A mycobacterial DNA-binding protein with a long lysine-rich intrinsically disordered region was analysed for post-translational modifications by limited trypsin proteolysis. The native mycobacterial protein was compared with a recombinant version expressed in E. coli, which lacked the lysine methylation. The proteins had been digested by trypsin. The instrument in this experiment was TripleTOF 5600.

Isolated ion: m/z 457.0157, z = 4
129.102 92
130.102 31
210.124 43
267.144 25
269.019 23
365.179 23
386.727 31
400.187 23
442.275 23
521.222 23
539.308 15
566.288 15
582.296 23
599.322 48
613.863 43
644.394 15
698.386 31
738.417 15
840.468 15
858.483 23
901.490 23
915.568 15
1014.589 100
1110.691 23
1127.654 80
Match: AKAEAQVIIEQANKRR
Probability correct: 90%
Lower-ranked matches: none in contention
Theoretical neutral mass: 1824.0330 Da | Share of listed intensity explained: 48% | Cleavages seen: 6 of 15 | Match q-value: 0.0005 | Source protein: ATP synthase subunit b (atpF, P0ABA2) | Residues: 68-83 | Organism: Escherichia coli | Observed mass: 1824.034 Da | Order taken from the database: A1-Q6, A12-R16
Interpreted peaks: 386.727 = y6²⁺, 582.296 = b6-NH3, 599.322 = b6, 613.863 = y10²⁺, 644.394 = y5, 698.386 = b7, 901.490 = y7, 1014.589 = y8, 1127.654 = y9